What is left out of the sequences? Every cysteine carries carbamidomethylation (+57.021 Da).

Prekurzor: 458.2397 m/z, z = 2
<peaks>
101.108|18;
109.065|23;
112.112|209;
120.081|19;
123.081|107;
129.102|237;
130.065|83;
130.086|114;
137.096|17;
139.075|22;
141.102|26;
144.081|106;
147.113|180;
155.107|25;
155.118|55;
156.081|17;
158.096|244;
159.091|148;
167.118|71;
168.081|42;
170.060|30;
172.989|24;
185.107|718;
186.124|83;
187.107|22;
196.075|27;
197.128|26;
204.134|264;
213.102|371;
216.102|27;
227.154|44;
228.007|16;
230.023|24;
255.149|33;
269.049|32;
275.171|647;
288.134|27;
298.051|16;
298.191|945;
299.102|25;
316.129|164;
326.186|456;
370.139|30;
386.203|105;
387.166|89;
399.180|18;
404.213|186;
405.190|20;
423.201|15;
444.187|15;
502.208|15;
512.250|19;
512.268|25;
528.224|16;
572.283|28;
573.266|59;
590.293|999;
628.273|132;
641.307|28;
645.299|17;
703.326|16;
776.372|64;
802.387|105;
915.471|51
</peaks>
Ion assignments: [(147.113, "y1"), (204.134, "y2"), (275.171, "y3"), (404.213, "y4"), (590.293, "y5"), (776.372, "y6"), (326.186, "b2"), (512.268, "b3"), (641.307, "b4"), (129.102, "y1-H2O"), (130.086, "y1-NH3"), (186.124, "y2-H2O"), (187.107, "y2-NH3"), (386.203, "y4-H2O"), (572.283, "y5-H2O"), (573.266, "y5-NH3"), (112.112, "a1"), (298.191, "a2"), (915.471, "parent"), (288.134, "internal-WE-CO"), (316.129, "internal-WE"), (387.166, "internal-WEA"), (444.187, "internal-WEAG"), (502.208, "internal-WWE"), (101.108, "Imm-K"), (159.091, "Imm-W")]
Best match: (+26.02)-IWWEAGK 85% or something else 15%
Precursor error: -0.2 ppm
Cleavages seen: 6 of 6
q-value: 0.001
Stretches of unproven order: none

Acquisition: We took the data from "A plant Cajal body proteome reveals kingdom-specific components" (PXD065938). The sample derives from Nicotiana benthamiana. Conditions of this sample: material: leaf; extract: streptavidin-enriched biotinylated proteins; treatment: biotin labelling; method: Q Exactive HF, top7; pooled peak list. Proteolysis: trypsin. Processing: isotope clusters collapsed and converted to charge 1; other peaks left as measured.